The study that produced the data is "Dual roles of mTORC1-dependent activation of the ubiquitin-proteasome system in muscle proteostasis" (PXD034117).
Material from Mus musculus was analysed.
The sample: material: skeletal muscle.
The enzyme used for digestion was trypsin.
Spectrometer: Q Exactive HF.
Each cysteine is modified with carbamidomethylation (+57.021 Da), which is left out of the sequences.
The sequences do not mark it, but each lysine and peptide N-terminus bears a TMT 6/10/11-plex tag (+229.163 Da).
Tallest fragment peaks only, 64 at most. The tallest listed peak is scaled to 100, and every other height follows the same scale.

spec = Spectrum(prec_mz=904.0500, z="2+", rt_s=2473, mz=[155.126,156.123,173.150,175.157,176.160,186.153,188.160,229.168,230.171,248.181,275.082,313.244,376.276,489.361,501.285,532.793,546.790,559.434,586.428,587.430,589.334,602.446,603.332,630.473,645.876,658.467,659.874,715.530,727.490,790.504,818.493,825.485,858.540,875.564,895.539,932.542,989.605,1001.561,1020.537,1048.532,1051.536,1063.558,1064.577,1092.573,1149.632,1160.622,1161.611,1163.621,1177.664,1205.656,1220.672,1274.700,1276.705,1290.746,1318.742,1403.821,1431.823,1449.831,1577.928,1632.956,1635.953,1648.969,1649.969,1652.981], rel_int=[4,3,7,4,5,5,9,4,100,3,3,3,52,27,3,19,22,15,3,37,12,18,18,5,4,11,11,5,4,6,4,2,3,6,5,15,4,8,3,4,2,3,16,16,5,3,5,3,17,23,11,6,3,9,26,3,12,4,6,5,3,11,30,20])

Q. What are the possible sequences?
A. KACNCLLLK [almost certain]

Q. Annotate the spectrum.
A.
230.171,cleaved tag
275.082,internal CN
376.276,y1
489.361,y2
546.790,b5²⁺
559.434,a1
587.430,b1
602.446,y3
603.332,b6²⁺
630.473,a2
658.467,b2
659.874,b7²⁺
715.530,y4
790.504,a3
818.493,b3
858.540,y5-NH3
875.564,y5
895.539,precursor-NH3²⁺
932.542,b4
989.605,y6
1064.577,a5
1092.573,b5
1149.632,y7
1177.664,a6
1205.656,b6
1220.672,y8
1290.746,a7
1318.742,b7
1403.821,a8
1431.823,b8

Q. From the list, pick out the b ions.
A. b1, b2, b3, b4, b5, b6, b7 and b8.

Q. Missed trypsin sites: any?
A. 1 (after K1).

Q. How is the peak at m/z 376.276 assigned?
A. mz=376.276; ion=y1; description=the last residue (K), charge 1+